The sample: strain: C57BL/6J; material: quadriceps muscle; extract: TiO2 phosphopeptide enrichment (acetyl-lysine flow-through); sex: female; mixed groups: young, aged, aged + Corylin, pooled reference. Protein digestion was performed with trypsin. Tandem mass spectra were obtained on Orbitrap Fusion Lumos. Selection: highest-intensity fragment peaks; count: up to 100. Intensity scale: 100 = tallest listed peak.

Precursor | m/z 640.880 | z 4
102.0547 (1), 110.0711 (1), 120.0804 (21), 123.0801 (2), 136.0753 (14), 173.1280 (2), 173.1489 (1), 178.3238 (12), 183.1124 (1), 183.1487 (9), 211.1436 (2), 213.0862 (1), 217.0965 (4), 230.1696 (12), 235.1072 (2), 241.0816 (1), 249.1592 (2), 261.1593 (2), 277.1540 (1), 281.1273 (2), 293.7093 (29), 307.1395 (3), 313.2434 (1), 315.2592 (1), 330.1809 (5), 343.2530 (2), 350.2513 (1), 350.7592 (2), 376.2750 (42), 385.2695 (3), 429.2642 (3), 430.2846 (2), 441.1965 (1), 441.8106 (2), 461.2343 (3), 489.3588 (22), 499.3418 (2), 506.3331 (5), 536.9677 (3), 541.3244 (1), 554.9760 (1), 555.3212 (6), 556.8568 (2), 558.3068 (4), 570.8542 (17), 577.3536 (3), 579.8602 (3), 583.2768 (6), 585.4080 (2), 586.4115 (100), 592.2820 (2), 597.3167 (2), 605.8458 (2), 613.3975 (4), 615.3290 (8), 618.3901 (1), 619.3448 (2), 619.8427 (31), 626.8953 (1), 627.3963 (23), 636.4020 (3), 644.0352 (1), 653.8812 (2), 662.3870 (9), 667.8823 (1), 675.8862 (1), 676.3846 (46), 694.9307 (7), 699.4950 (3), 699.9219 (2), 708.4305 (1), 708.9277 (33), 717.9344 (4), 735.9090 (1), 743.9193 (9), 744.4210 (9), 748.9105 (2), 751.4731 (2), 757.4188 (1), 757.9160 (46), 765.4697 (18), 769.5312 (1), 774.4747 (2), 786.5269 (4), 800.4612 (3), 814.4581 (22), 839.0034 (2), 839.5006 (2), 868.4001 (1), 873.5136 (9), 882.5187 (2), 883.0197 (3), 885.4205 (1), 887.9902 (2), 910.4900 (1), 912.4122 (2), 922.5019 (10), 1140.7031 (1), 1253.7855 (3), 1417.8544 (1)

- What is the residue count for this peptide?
  It contains 15 residues.

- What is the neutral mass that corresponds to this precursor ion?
  The m/z less the proton mass (1.00728), all multiplied by 4, is 2559.491 Da.

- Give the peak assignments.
  102.05 immonium E; 120.08 immonium F; 136.08 immonium Y; 183.15 internal-LP-28; 211.14 internal-LP; 217.10 internal-FS-18; 230.17 intact tag; 235.11 internal-FS; 249.16 internal-IY-28; 261.16 internal-LF; 277.15 internal-IY; 293.71 y3^2; 315.26 a1; 343.25 b1; 350.25 y4^2; 350.76 b2^2; 376.28 y1; 385.27 b3-98^2; 441.81 b4-98^2; 489.36 y2; 506.33 b5-98^2; 555.32 b5^2; 570.85 b6-98^2; 586.41 y3; 619.84 b6^2; 627.40 b7-98^2; 676.38 b7^2; 699.50 y4; 708.93 b8-98^2; 748.91 b8-18^2; 757.92 b8^2; 765.47 b9-98^2; 769.53 b3-98; 786.53 y5; 814.46 b9^2; 839.00 b10-98^2; 839.50 b10-98^2 M+1; 882.52 b11-98^2; 883.02 b11-98^2 M+1; 887.99 b10^2; 922.50 b11-18^2; 1140.70 b6-98; 1253.79 b7-98

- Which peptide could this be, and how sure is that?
  [TMT6plex]-IK[TMT6plex]S[Phospho]LEEIYLFSLPIK[TMT6plex]
ID confidence: 99%

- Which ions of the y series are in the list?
  y1, y2, y3, y4 and y5.